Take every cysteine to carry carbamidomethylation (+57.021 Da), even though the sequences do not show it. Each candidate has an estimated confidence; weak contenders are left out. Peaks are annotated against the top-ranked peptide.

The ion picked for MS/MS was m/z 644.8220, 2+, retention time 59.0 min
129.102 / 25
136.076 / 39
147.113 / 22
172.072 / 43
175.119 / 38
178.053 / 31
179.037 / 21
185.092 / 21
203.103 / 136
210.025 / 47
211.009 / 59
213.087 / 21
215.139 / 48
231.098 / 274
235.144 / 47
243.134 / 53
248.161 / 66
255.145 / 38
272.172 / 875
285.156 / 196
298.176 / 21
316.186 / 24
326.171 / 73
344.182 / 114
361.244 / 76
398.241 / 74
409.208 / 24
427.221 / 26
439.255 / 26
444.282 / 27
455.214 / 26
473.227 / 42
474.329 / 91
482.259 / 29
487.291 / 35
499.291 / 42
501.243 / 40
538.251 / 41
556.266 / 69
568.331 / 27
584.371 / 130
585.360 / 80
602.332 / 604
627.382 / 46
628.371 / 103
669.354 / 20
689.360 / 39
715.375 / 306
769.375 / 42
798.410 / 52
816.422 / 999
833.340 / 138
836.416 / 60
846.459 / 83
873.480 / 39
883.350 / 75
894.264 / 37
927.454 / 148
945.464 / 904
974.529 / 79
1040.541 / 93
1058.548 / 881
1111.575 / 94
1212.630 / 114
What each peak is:
175.119	y1
272.172	y2
501.243	y4
715.375	y6
816.422	y7
945.464	y8
1058.548	y9
231.098	b2
344.182	b3
473.227	b4
255.145	y2-NH3
798.410	y7-H2O
927.454	y8-H2O
1040.541	y9-H2O
213.087	b2-H2O
326.171	b3-H2O
455.214	b4-H2O
556.266	b5-H2O
203.103	a2
316.186	a3
215.139	int(TI)
243.134	int(EL)
Top hit: TELQ(+0.98)TITNDPR
Match probability: 99%
Runners-up: none close
Modified residues: deamidation on Q4
Elemental formula: C53H89N15O22
Calculated monoisotopic mass: 1287.6307 Da
Share of listed intensity explained: 64%
Cleavages seen: 7 of 10
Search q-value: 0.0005
Source protein: Collagen alpha-3(VI) chain (COL6A3, P12111)
Residues: 1581-1591
Order taken from the database: T1-E2, I6-T7, N8-D9

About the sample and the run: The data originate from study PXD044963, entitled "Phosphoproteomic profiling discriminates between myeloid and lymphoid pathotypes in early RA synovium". The origin of the sample is Homo sapiens. Recorded for this sample: material: synovial tissue biopsy; clinical group: rheumatoid arthritis, myeloid pathotype; treatment: none (treatment-naive); extract: total proteome. The digest was prepared with trypsin. The mass spectrometer was Q Exactive.